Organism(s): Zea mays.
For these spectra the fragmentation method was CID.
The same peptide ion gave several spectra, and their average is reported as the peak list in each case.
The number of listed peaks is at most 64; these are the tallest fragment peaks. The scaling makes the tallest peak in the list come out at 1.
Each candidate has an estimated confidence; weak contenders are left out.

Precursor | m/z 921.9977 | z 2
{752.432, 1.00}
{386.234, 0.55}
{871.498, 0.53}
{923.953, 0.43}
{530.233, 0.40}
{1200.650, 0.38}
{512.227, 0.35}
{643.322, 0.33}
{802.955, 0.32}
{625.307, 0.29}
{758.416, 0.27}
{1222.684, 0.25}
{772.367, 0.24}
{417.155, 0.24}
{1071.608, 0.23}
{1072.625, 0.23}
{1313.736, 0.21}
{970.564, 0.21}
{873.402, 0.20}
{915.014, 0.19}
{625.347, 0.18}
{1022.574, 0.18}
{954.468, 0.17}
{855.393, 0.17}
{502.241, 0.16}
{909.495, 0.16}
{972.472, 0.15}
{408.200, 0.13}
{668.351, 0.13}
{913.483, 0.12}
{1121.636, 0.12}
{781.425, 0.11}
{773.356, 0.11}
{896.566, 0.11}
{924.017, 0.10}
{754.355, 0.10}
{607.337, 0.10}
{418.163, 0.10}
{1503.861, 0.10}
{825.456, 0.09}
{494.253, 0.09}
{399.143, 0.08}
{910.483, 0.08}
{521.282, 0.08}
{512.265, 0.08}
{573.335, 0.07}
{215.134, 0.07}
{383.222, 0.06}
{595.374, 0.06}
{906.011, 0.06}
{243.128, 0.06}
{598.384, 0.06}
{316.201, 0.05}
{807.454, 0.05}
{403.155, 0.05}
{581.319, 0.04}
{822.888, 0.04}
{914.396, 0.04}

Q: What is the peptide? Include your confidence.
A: GEETLLETVLC(cam)LVAPAK
Estimated confidence: 99%

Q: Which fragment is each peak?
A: 215.134 = int. TL; 243.128 = int. LE; 386.234 = y4+; 399.143 = b4-H2O+; 417.155 = b4+; 418.163 = b4+ isotope; 502.241 = a5+; 512.227 = b5-H2O+; 530.233 = b5+; 598.384 = y6+; 625.307 = b6-H2O+; 643.322 = b6+; 754.355 = b7-H2O+; 758.416 = y7+; 772.367 = b7+; 855.393 = b8-H2O+; 871.498 = y8+; 873.402 = b8+; 913.483 = p-NH3++; 954.468 = b9-H2O+; 970.564 = y9+; 972.472 = b9+; 1071.608 = y10+; 1072.625 = y10+ isotope; 1200.650 = y11+; 1313.736 = y12+

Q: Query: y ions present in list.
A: y4, y6, y7, y8, y9, y10, y11 and y12.

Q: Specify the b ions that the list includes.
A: b4, b5, b6, b7, b8 and b9.